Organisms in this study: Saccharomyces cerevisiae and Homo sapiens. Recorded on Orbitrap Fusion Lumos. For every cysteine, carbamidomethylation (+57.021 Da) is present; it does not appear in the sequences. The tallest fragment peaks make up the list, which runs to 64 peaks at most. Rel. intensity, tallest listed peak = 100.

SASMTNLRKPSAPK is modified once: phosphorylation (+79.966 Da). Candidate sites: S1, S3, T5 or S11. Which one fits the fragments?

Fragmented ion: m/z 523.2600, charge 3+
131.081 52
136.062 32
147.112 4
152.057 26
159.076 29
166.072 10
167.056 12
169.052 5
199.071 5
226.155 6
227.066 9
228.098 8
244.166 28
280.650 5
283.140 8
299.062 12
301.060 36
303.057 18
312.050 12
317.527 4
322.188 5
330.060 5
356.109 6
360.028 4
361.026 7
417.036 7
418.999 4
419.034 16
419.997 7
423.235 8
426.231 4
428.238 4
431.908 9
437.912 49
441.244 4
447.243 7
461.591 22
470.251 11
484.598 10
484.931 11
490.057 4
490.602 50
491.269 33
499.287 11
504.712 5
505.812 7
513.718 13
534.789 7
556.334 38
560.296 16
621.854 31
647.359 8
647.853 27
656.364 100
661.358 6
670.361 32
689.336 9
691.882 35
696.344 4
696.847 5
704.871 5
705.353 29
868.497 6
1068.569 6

Localization to S3 is in line with b2 at 159.076 and y12++ at 705.353; localization to S1 is not. The fragment evidence, y10++ at 556.334 and y11++ at 621.854, agrees with S3 but not with T5. Fits S3, not S11: y5 at 499.287, y10++ at 556.334 and y11++ at 621.854. Modification site S3, peptide SAS(+79.97)MTNLRKPSAPK.

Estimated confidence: very high
Peak labels:
* 131.081 = a2
* 147.112 = y1
* 159.076 = b2
* 226.155 = y2-H2O
* 228.098 = b3-H3PO4
* 244.166 = y2
* 490.602 = p-H3PO4+++
* 499.287 = y5
* 505.812 = y9++
* 534.789 = b10-H3PO4++
* 556.334 = y10++
* 621.854 = y11++
* 656.364 = y12-H3PO4++
* 691.882 = y13-H3PO4++
* 696.344 = y12-H2O++
* 696.847 = y12-H2O++ 13C
* 705.353 = y12++
* 1068.569 = b10-H3PO4